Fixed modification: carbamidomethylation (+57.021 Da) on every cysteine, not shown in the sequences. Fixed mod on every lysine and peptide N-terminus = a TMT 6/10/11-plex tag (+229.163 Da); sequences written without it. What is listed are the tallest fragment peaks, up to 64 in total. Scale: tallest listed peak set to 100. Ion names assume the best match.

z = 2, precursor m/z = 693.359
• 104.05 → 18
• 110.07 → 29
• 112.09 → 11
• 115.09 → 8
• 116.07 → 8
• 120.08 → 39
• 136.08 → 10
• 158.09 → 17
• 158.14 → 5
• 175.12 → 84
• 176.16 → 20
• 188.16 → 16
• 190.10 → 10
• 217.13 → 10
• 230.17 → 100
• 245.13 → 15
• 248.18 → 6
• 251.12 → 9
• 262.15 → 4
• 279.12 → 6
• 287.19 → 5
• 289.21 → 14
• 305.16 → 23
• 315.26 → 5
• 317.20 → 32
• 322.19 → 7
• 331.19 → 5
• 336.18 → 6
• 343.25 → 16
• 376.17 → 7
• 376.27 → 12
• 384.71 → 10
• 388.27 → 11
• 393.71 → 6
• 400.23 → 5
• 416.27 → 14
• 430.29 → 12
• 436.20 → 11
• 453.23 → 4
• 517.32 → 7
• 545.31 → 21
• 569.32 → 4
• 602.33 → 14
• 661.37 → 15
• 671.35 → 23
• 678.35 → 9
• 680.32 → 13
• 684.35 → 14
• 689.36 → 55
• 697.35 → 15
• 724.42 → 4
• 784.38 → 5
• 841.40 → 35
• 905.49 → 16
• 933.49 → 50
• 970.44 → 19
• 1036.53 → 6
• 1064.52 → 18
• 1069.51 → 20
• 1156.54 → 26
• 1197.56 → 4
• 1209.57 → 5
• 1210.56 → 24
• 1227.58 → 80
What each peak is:
175.12 → y1 +R
322.19 → y2 +F
453.23 → y3 +M
697.35 → y5 +PF
784.38 → y6 +S
841.40 → y7 +G
970.44 → y8 +E
1069.51 → y9 +V
317.20 → b1 +S
416.27 → b2 +V
545.31 → b3 +E
602.33 → b4 +G
689.36 → b5 +S
933.49 → b7 +PF
1064.52 → b8 +M
158.09 → y1-NH3
305.16 → y2-NH3
436.20 → y3-NH3
680.32 → y5-NH3
671.35 → b5-H2O
289.21 → a1
388.27 → a2
517.32 → a3
661.37 → a5
905.49 → a7
1036.53 → a8
684.35 → precursor-H2O^2
217.13 → internal PF-CO
245.13 → internal PF
251.12 → internal FM-CO
279.12 → internal FM
376.17 → internal PFM
104.05 → imm M
112.09 → imm R-NH3
120.08 → imm F
230.17 → tag ion
Putative peptide: SVEGSPFMFR
Assignment confidence: 99%
Elemental formula: C60[13C]4H97N14[15N]O17S
Backbone bonds with an ion: 8 of 9
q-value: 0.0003
Source protein: Calponin-homology (CH) domain-containing protein (NEMVEDRAFT_v1g240553, A7RTE6)
Neutral mass: 1384.703 Da
Residues whose order the peaks leave open: P6-F7

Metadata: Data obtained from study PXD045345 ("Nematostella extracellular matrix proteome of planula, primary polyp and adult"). The sample originates from Nematostella vectensis. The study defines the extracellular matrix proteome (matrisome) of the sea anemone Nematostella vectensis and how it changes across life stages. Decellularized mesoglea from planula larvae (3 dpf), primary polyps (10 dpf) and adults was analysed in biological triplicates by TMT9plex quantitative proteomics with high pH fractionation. Sample details: material: decellularized mesoglea (extracellular matrix). The protease here was trypsin. The instrument used was Q Exactive.